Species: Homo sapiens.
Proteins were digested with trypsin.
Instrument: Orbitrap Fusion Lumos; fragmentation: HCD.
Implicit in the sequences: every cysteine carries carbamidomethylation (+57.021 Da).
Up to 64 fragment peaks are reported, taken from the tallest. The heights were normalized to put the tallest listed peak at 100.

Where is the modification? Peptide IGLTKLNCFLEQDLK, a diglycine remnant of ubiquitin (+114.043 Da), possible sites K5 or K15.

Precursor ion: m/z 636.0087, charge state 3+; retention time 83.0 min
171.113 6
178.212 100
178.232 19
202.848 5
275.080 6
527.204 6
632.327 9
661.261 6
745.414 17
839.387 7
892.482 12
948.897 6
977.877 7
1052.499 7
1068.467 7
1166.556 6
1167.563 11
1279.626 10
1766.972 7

The modification is assigned to K5: IGLTK[+114.0429]LNCFLEQDLK. Localization to K5 is in line with y6+ at 745.414, y7+ at 892.482 and y10+ at 1279.626; localization to K15 is not.

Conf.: firm
Fragment ions: 632.327 y5+, 745.414 y6+, 892.482 y7+, 1052.499 y8+, 1166.556 y9+, 1279.626 y10+, 171.113 b2+